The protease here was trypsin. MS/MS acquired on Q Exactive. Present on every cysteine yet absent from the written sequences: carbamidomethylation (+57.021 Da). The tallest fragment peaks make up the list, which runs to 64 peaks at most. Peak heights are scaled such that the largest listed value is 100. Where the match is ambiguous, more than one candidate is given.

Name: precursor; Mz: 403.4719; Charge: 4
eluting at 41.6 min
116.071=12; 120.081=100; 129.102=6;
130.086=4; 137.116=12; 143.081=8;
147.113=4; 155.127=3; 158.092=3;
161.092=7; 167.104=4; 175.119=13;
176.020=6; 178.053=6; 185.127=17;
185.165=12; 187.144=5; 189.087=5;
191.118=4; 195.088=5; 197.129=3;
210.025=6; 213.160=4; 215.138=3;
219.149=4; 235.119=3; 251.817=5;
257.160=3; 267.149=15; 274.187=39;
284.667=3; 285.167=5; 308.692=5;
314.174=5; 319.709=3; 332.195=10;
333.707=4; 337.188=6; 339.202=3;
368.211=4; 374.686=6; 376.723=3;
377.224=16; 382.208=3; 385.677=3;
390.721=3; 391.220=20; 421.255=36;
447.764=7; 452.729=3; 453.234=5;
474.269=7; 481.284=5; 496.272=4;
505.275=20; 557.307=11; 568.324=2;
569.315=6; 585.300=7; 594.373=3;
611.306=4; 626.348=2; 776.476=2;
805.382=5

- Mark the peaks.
  120.081 = immonium F, 505.275 = b_8++, 391.220 = b_6++, 185.127 = y_1, 332.195 = y_2, 447.764 = b_7++, 585.300 = y_5-NH3, 474.269 = y_4, 337.188 = b_8+++, 314.174 = b_5-NH3++, 496.272 = b_8-H2O++

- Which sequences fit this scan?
  DR[+10.0083]R[+10.0083]PVHLDQAAFR[+10.0083]
Confidence in the match: very strong
Alternatives: none

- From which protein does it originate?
  5'-3' exoribonuclease 2 (XRN2, Q9H0D6), residues 804 to 816.

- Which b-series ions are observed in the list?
  b6, b7 and b8.

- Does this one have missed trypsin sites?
  None.